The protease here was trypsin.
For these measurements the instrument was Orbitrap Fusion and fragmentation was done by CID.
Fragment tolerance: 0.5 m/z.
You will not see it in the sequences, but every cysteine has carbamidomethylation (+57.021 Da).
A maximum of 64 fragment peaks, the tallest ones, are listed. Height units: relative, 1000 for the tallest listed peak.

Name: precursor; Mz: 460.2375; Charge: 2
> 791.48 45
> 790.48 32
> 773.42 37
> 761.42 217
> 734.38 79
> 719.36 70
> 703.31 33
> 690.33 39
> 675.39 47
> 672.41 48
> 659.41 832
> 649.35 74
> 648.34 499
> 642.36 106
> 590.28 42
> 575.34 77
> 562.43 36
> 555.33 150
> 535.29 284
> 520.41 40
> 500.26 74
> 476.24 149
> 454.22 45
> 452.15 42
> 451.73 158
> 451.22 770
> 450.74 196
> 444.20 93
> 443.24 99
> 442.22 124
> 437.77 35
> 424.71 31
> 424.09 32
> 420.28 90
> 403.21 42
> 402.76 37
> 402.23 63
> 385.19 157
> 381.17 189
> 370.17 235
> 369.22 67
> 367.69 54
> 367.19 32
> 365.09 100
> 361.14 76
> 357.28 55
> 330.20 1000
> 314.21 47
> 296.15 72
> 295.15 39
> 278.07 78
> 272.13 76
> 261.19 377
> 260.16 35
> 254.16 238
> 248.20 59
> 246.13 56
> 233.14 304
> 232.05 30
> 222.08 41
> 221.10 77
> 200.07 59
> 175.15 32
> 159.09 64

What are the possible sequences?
{"ASILDGDTK": "high"}

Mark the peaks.
248.20 y2, 420.28 y4, 535.29 y5, 648.34 y6, 761.42 y7, 381.17 y7++, 159.09 b2, 272.13 b3, 385.19 b4, 500.26 b5, 672.41 b7, 773.42 b8, 402.23 y4-H2O, 254.16 b3-H2O, 367.19 b4-H2O, 357.28 a4, 451.22 prec-H2O++, 649.35 y6 iso1

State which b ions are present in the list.
b2, b3, b4, b5, b7 and b8.

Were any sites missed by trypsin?
None.